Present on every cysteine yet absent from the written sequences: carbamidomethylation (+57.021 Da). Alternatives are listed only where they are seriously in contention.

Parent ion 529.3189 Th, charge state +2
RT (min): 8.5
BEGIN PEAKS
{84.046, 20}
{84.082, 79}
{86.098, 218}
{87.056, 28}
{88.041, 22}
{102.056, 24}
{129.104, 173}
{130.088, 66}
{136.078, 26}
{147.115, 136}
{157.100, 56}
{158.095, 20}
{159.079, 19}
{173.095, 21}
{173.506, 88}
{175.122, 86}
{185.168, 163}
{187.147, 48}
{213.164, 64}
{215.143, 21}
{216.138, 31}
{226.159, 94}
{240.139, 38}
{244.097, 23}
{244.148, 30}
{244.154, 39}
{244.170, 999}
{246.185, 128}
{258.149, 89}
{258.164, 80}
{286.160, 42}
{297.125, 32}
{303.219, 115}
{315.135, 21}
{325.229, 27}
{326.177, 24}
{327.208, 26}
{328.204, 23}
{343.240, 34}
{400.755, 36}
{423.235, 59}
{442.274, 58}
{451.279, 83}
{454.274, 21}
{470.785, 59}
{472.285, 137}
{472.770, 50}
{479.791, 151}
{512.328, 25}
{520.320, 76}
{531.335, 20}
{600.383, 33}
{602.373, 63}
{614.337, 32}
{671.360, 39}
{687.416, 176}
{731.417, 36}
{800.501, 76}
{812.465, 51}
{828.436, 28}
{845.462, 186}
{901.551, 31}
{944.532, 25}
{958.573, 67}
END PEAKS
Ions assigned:
y1 +K 147.115
y2 +V 246.185
y4 +PE 472.285
y5 +K 600.383
y6 +S 687.416
y7 +L 800.501
y7++ 400.755
y8 +T 901.551
y8++ 451.279
y9 +G 958.573
y9++ 479.791
b2 +VG 157.100
b3 +T 258.149
b8 812.465
y1-NH3 130.088
y4-H2O 454.274
y8-H2O++ 442.274
y9-H2O++ 470.785
b3-H2O 240.139
a2 129.104
p-H2O++ 520.320
int(GT) 159.079
int(TL-CO) 187.147
int(TL) 215.143
int(SK) 216.138
int(KP) 226.159
int(PEV) 326.177
imm. E-H2O 84.046
imm. K-NH3 84.082
imm. L/I 86.098
imm. E 102.056
Peptide candidates:
  VGTLSKPEVK	99%
PTMs: none
Precursor error: +5.0 ppm
Matched intensity: 47%
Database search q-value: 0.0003
Protein's organism: Saccharomyces cerevisiae
Order taken from the database: P7-E8

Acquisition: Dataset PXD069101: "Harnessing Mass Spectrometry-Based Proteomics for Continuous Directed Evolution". Taxon: Saccharomyces cerevisiae. Recorded for this sample: method: nano C18 LC, Orbitrap Fusion DDA, label-free. Protease used: trypsin. Fragmentation | HCD.